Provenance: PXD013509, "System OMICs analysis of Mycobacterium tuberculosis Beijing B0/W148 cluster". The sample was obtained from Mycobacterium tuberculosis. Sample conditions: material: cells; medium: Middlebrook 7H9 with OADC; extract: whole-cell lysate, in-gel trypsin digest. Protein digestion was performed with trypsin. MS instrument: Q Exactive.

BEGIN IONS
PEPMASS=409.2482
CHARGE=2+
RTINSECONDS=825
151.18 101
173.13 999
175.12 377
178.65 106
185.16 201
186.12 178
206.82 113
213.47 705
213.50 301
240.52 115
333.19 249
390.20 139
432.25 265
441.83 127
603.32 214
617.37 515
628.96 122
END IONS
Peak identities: [(175.12, "y1 +R"), (333.19, "y3 +GT"), (432.25, "y4 +V"), (617.37, "y6 +GK"), (173.13, "a2"), (186.12, "int. GK")]
Peptide candidates:
* SLGKVGTR: confident, 99%
PTMs: none; Theoretical neutral mass: 816.4818 Da; Explained intensity: 54%; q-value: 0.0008; Protein: Albumin (ALB, P02769); Position in protein: 452-459